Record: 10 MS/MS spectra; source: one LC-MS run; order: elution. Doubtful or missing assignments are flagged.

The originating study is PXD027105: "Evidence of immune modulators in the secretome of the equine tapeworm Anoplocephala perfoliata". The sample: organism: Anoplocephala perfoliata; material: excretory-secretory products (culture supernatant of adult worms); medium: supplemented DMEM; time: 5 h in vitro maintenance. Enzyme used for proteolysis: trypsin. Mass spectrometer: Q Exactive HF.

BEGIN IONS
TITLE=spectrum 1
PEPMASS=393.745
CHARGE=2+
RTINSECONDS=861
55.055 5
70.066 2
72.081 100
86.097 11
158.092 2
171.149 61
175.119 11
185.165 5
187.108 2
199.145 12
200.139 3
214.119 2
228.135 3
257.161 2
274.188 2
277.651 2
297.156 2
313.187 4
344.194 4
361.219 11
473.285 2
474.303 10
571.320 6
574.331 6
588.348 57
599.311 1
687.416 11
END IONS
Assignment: VVNLSVR
Match confidence: 95%
Interpreted peaks:
imm(V)	72.081
a2	171.149
y5	588.348
b2	199.145
y6	687.416
y3	361.219
imm(L/I)	86.097
y1	175.119
y4	474.303
y5-NH3	571.320
y3-NH3	344.194
b3	313.187
internal NL-CO	200.139
internal NL	228.135
y1-NH3	158.092
internal SV	187.108
y2	274.188
internal VN	214.119
y2-NH3	257.161

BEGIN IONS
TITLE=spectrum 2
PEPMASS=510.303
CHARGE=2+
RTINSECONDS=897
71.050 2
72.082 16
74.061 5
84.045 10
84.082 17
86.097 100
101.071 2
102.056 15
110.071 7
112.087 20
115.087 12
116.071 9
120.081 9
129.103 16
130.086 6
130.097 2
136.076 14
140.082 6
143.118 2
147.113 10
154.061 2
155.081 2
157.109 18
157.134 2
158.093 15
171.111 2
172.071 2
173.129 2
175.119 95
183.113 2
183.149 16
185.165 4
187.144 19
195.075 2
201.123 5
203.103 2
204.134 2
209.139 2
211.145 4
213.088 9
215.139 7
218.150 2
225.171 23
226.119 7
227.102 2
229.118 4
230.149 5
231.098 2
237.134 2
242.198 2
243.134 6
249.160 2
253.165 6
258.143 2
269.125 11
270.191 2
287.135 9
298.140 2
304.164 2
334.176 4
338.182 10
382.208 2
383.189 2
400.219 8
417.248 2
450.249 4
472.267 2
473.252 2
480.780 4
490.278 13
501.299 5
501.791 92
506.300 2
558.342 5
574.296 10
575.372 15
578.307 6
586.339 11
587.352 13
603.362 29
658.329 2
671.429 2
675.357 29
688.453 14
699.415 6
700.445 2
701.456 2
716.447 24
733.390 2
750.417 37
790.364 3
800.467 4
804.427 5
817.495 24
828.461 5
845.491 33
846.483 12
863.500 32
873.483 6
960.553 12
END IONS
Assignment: RIYGILER
Match confidence: 95%
Interpreted peaks:
imm(L/I)	86.097
y1	175.119
p-NH3²⁺	501.791
y6	750.417
b7	845.491
y7	863.500
b5	603.362
a7	817.495
b6	716.447
imm(R-NH3)	112.087
y1-H2O	157.109
y1-NH3	158.093
imm(E)	102.056
imm(Y)	136.076
a6	688.453
b4	490.278
y5	587.352
b5-NH3	586.339
imm(E-H2O)	84.045
y2-NH3	287.135
y3-NH3	400.219
internal LE-CO	215.139
internal LE	243.134
b2-NH3	253.165
b6-NH3	699.415
b7-NH3	828.461
p-H2O²⁺	501.299
internal IYG	334.176
a2	242.198
b4-NH3	473.252
y6-NH3	733.390
y3	417.248
b2	270.191
internal GI-CO	143.118
internal GI	171.111
y2	304.164
b4-H2O	472.267

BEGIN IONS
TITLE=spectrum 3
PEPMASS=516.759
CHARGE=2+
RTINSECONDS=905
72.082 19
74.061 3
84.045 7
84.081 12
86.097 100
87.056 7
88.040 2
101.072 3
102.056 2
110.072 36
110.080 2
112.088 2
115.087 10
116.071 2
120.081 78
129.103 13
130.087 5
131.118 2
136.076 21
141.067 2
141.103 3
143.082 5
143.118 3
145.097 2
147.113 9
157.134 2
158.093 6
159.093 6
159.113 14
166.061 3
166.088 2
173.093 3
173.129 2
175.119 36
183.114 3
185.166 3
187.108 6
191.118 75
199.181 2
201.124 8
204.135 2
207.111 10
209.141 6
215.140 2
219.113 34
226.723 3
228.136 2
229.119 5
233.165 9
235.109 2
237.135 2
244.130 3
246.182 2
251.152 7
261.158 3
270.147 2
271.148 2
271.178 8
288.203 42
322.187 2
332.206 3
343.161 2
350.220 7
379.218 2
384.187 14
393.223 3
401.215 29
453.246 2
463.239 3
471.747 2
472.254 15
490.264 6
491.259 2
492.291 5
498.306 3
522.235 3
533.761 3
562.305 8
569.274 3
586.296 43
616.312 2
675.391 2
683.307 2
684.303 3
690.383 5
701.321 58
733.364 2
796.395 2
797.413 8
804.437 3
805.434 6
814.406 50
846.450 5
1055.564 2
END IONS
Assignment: AFLDNAPER
Match confidence: 95%
Interpreted peaks:
imm(L/I)	86.097
imm(F)	120.081
a2	191.118
y6	701.321
y7	814.406
y5	586.296
y1	175.119
b2	219.113
y3	401.215
y4	472.254
y3-NH3	384.187
internal LD-CO	201.124
imm(N)	87.056
imm(E-H2O)	84.045
y1-NH3	158.093
internal LD	229.119
y5-NH3	569.274
imm(D)	88.040
y6-H2O	683.307
imm(R-NH3)	112.088
internal LDN	343.161
y7-H2O	796.395
imm(E)	102.056

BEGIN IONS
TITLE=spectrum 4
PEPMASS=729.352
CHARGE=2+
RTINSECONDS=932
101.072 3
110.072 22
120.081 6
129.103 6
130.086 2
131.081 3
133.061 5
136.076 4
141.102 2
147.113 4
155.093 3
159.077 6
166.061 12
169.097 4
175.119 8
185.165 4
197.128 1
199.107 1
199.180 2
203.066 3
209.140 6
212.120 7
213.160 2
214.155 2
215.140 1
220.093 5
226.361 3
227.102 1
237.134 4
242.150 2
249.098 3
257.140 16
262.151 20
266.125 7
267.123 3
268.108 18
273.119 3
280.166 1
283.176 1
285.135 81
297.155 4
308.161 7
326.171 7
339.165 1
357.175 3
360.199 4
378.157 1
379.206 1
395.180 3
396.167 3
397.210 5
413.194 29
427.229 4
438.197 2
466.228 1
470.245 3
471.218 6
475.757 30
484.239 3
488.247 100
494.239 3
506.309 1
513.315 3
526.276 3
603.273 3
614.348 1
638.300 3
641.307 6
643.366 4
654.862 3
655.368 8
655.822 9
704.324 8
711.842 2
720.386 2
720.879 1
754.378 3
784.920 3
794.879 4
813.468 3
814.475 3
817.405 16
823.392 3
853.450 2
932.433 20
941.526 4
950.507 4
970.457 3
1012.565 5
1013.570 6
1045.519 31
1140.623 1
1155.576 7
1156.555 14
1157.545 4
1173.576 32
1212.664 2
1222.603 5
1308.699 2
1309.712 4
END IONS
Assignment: unassigned

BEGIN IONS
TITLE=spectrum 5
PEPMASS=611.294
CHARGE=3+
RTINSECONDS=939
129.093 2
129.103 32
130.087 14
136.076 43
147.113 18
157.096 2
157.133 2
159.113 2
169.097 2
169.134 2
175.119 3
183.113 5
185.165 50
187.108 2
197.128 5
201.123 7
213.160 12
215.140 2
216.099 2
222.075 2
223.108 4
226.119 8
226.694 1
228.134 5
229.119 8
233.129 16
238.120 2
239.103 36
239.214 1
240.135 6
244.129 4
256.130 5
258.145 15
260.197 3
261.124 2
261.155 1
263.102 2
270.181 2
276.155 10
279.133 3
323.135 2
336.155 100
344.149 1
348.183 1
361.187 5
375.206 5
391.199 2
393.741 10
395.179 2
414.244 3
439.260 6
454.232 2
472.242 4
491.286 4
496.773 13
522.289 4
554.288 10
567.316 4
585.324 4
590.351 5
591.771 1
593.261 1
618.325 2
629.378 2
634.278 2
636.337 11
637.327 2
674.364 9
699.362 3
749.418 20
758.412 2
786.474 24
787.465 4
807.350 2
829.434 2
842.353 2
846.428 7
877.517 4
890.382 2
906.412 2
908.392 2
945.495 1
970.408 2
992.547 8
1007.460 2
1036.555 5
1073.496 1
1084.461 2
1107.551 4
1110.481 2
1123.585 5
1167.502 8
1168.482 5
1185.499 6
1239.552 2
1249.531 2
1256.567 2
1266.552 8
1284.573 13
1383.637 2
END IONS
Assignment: unknown

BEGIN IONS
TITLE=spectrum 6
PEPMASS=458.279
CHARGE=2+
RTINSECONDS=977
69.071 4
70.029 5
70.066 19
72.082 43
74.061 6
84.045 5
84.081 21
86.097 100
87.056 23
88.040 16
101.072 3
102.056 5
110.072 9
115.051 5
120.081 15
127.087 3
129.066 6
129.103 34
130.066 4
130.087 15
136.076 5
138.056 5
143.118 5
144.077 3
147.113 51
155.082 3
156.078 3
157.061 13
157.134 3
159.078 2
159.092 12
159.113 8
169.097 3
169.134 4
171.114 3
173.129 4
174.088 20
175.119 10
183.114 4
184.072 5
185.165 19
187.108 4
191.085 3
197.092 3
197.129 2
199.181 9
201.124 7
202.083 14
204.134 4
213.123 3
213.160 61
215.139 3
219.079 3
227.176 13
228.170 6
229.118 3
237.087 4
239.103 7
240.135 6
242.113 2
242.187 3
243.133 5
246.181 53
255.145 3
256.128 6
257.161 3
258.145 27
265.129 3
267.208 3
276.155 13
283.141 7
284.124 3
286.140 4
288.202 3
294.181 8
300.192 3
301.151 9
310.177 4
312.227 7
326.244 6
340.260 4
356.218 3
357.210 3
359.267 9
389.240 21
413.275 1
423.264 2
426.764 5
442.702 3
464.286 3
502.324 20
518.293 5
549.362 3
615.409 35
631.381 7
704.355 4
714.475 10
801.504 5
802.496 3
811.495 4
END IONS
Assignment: NSVLLLEK
Match confidence: 98%
Interpreted peaks:
imm(L/I)	86.097
internal VL	213.160
y1	147.113
imm(V)	72.082
y5	615.409
y1-H2O	129.103
y2-H2O	258.145
a1	87.056
imm(K-NH3)	84.081
y3	389.240
y4	502.324
a2	174.088
internal VL-CO	185.165
y1-NH3	130.087
b2	202.083
y2	276.155
internal LL	227.176
y6	714.475
internal LL-CO	199.181
b3	301.151
internal SV-CO	159.113
b3-H2O	283.141
internal VLL	326.244
y7	801.504
imm(E)	102.056
imm(E-H2O)	84.045
internal LE	243.133
b2-H2O	184.072
internal SV	187.108
internal LLL	340.260
internal SVL	300.192
internal SV-H2O	169.097
b3-NH3	284.124
internal LE-CO	215.139
internal LLE	356.218
internal SVLL	413.275

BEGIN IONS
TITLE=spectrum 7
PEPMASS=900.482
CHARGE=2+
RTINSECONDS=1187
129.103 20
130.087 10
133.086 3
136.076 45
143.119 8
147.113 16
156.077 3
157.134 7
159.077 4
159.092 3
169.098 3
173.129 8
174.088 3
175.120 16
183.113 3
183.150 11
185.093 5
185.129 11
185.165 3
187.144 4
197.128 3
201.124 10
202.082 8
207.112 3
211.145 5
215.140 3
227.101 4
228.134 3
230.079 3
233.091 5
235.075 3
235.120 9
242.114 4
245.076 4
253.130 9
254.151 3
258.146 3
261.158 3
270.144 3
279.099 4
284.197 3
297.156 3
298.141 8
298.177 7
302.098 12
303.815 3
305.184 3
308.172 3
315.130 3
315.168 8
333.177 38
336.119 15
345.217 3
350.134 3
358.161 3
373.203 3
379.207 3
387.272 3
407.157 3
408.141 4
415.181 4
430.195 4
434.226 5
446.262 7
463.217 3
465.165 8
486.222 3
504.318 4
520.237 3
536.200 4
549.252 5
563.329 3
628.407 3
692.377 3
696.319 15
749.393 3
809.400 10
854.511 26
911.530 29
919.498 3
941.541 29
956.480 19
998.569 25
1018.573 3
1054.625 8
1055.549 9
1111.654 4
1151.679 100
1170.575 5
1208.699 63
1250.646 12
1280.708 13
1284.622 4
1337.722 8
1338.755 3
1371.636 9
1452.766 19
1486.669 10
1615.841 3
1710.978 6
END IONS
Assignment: no confident match

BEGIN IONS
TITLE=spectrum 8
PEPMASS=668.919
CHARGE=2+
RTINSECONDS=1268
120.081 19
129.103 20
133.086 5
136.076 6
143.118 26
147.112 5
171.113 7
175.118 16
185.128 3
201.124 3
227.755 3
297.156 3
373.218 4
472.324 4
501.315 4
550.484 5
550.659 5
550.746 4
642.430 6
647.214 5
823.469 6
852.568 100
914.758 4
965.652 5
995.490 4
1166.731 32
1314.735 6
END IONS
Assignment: AVGGSLPLAVLAIR
Match confidence: 90%
Interpreted peaks:
y8	852.568
y12	1166.731
a2	143.118
y1	175.118
b2	171.113
y6	642.430
y9	965.652
y4	472.324
internal LA	185.128
internal SL	201.124

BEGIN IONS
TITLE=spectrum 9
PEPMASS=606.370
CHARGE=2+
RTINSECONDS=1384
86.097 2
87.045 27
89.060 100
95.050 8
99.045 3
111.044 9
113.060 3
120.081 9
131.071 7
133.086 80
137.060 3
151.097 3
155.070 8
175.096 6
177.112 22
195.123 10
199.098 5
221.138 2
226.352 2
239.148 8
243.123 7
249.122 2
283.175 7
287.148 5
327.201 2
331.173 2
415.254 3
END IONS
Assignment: unassigned

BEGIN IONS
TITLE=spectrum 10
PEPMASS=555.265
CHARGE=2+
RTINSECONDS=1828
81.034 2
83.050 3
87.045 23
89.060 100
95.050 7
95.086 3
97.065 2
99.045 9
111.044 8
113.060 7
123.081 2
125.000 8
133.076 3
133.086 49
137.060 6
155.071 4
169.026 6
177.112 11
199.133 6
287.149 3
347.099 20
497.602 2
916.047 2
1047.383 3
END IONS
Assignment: unassigned